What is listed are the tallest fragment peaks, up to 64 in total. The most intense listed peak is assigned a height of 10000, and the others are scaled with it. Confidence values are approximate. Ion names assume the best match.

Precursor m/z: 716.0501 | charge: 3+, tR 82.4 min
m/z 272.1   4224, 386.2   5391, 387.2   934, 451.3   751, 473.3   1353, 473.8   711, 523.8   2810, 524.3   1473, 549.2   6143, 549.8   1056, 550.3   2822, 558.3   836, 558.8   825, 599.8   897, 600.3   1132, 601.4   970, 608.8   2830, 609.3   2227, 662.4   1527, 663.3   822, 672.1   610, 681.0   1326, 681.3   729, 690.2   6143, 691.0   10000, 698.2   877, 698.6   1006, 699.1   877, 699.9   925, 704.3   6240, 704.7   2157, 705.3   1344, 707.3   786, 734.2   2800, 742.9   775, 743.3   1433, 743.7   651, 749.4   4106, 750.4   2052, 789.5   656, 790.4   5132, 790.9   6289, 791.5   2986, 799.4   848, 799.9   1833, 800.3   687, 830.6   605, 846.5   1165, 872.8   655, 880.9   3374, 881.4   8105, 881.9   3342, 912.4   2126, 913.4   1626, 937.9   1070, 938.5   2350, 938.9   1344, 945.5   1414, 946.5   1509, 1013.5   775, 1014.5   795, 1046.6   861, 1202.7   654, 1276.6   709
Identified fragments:
  272.1 y2
  386.2 y3
  549.2 y4
  662.4 y5
  749.4 y6
  912.4 y7
  1013.5 y8
  789.5 b4
  846.5 b5
  945.5 b6
  1046.6 b7
  523.8 b7(2+)
  742.9 b11(2+)
  881.4 b13(2+)
  937.9 b14(2+)
  558.3 b8-18(2+)
  608.8 b9-18(2+)
  790.4 b12-18(2+)
  799.4 b12(2+) or y14-18(2+)
  387.2 y3 isotope
  663.3 y5 isotope
  750.4 y6 isotope
Top candidate: (tmtpro)-LIEEGVTSTYSLYNPR
Reliability: very strong, 99%
PTMs: a TMTpro tag on the N-terminus
Molecular formula: C90[13C]7H153N21[15N]2O31
Calculated monoisotopic mass: 2145.1278 Da
Share of listed intensity explained: 40%
Backbone bonds with an ion: 11 of 15
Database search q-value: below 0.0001
From protein: Acetylornithine aminotransferase (KY5_0298c, A0A291Q1E7)
Organism: Streptomyces formicae
Neutral mass: 2145.128 Da
Order not shown by the fragments: L1-E4, P15-R16

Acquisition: This one is from Streptomyces formicae. The sample: material: whole-cell biomass; medium: SFM agar; time: 5 days growth. Digest: trypsin. For these measurements the instrument was Orbitrap Eclipse and fragmentation was done by CID. Fragment masses are of low resolution, good to about 0.5 m/z.